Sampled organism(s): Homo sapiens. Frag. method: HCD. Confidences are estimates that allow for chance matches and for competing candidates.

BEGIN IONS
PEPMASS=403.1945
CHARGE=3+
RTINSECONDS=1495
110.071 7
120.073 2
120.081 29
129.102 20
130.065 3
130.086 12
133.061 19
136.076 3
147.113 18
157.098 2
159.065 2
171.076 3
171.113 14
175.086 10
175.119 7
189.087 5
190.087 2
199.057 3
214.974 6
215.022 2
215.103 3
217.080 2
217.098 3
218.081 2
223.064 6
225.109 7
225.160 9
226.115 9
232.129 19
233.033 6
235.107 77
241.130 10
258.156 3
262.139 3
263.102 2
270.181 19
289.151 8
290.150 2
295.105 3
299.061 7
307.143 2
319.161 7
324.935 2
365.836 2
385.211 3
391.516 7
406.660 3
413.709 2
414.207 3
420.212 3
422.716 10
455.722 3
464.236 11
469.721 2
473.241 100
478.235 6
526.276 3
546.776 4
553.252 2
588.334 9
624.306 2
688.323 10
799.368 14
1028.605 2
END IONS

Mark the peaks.
147.113 (y(1)) | 262.139 (y(2)) | 319.161 (y(3)) | 420.212 (y(4)) | 688.323 (y(7)) | 422.716 (y(8)^2+) | 473.241 (y(9)^2+) | 546.776 (y(10)^2+) | 263.102 (b(2)) | 129.102 (y(1)-18) | 130.086 (y(1)-17) | 413.709 (y(8)-18^2+) | 414.207 (y(8)-17^2+) | 464.236 (y(9)-18^2+) | 235.107 (a(2)) | 258.156 (int. TR) | 120.081 (Imm-F)

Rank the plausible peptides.
DFTRPNGTGDK - very strong